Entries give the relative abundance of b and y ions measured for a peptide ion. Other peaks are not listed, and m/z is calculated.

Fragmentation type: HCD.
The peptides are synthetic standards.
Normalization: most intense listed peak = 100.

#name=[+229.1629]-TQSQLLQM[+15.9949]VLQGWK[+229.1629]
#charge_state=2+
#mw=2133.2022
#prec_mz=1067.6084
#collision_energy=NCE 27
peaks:
  331.218 22.0 [b1]
  376.276 83.0 [y1]
  459.276 24.0 [b2]
  546.308 14.0 [b3]
  562.355 28.0 [y2]
  619.377 100.0 [y3]
  674.367 34.0 [b4]
  747.435 49.0 [y4]
  787.451 48.0 [b5]
  860.519 46.0 [y5]
  900.535 50.0 [b6]
  959.588 18.0 [y6]
  1028.594 43.0 [b7]
  1106.623 15.0 [y7]
  1175.629 17.0 [b8]
  1234.682 21.0 [y8]
  1274.698 15.0 [b9]
  1347.766 9.0 [y9]
  1387.782 13.0 [b10]
  1460.850 4.0 [y10]
  1515.840 16.0 [b11]
  1572.862 5.0 [b12]
  1588.908 4.0 [y11]
  1758.941 7.0 [b13]

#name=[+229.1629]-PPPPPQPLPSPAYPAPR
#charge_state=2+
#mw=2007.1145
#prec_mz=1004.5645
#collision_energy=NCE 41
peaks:
  175.119 35.4 [y1]
  272.172 36.9 [y2]
  327.223 100.0 [b1]
  343.209 4.6 [y3]
  424.276 50.8 [b2]
  440.262 93.8 [y4]
  478.253 6.2 [y9++]
  521.328 7.7 [b3]
  603.325 30.8 [y5]
  674.362 9.2 [y6]
  744.404 36.9 [y14++]
  771.415 55.4 [y7]
  841.457 4.6 [y16++]
  843.493 29.2 [b6]
  858.447 10.8 [y8]
  955.500 72.3 [y9]
  1053.629 9.2 [b8]
  1068.584 10.8 [y10]
  1165.636 76.9 [y11]
  1293.695 9.2 [y12]
  1390.748 35.4 [y13]
  1487.801 49.2 [y14]
  1584.853 43.1 [y15]
  1665.920 4.6 [b14]
  1681.906 41.5 [y16]

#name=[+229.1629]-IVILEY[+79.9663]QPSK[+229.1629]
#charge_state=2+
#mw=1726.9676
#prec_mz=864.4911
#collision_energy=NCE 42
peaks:
  343.254 100.0 [b1]
  376.276 43.0 [y1]
  442.323 99.0 [b2]
  463.308 10.0 [y2]
  555.407 58.0 [b3]
  560.361 81.0 [y3]
  668.491 24.0 [b4]
  688.419 6.0 [y4]
  797.533 25.0 [b5]
  931.449 3.0 [y5]
  1040.563 5.0 [b6]
  1060.491 3.0 [y6]
  1168.622 3.0 [b7]
  1173.575 4.0 [y7]
  1286.660 2.0 [y8]

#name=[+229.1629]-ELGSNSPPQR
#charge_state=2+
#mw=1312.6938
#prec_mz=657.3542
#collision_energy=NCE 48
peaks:
  175.119 82.0 [y1]
  303.178 6.0 [y2]
  359.213 100.0 [b1]
  400.230 21.0 [y3]
  472.297 33.0 [b2]
  497.283 68.0 [y4]
  529.318 40.0 [b3]
  584.315 16.0 [y5]
  616.350 44.0 [b4]
  698.358 5.0 [y6]
  730.393 65.0 [b5]
  785.390 5.0 [y7]
  817.425 31.0 [b6]
  842.411 14.0 [y8]
  955.496 19.0 [y9]

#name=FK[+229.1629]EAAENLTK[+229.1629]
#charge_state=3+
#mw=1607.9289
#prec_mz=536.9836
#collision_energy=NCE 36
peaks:
  253.170 5.0 [b2++]
  317.692 11.0 [b3++]
  353.210 9.0 [b4++]
  376.276 71.0 [y1]
  388.729 1.0 [b5++]
  453.250 4.0 [b6++]
  477.323 100.0 [y2]
  505.334 26.0 [b2]
  510.272 4.0 [b7++]
  566.814 5.0 [b8++]
  590.407 24.0 [y3]
  617.337 2.0 [b9++]
  634.376 22.0 [b3]
  704.450 22.0 [y4]
  705.413 20.0 [b4]
  776.450 15.0 [b5]
  833.493 7.0 [y5]
  904.530 5.0 [y6]
  905.493 13.0 [b6]
  1019.536 6.0 [b7]